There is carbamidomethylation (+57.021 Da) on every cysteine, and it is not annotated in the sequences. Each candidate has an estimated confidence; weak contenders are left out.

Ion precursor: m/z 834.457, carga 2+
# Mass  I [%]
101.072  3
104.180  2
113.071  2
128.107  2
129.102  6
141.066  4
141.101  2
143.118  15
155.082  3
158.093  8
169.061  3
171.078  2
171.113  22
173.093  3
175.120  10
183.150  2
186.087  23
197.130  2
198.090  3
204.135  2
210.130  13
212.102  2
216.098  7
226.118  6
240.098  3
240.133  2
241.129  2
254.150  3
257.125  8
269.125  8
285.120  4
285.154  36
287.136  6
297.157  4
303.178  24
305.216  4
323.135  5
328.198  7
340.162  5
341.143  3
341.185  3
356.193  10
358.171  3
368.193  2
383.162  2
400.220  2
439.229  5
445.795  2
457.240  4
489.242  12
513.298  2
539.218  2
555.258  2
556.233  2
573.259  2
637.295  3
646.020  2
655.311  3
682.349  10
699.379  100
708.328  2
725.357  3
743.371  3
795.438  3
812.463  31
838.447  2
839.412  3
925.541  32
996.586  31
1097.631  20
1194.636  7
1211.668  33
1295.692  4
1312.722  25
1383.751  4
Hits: {"VANATNTALLPIGEQR": "99%"}
Molecular formula: C71H122N22O24 | Precursor neutral mass: 1666.899 Da
Peak annotations: 175.120 y1 | 303.178 y2 | 489.242 y4 | 699.379 y6 | 812.463 y7 | 925.541 y8 | 996.586 y9 | 1097.631 y10 | 1211.668 y11 | 1312.722 y12 | 1383.751 y13 | 171.113 b2 | 285.154 b3 | 356.193 b4 | 457.240 b5 | 743.371 b8 | 158.093 y1-NH3 | 682.349 y6-NH3 | 795.438 y7-NH3 | 1194.636 y11-NH3 | 1295.692 y12-NH3 | 439.229 b5-H2O | 655.311 b7-NH3 | 725.357 b8-H2O | 838.447 b9-H2O | 143.118 a2 | 328.198 a4 | 155.082 AT-H2O internal | 173.093 AT internal | 186.087 AN internal | 216.098 TN internal | 257.125 ANA internal | 269.125 NAT-H2O internal | 287.136 NAT internal | 358.171 ANAT internal | 400.220 NTAL internal | 101.072 imm. Q

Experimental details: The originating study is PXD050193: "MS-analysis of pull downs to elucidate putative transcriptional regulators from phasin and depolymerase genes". The sample under study is from Cupriavidus necator H16. Sample conditions: strain: Re2058/pCB113 (derived from H16); material: promoter pull-down eluate from crude protein extract; medium: mineral salts medium with canola oil and urea; treatment: promoter DNA pull-down. Digestion was done with trypsin. The peptides were measured on Q Exactive HF. Peaks come from MaxQuant's processed lists, in which most multiply charged fragments are given as 1+.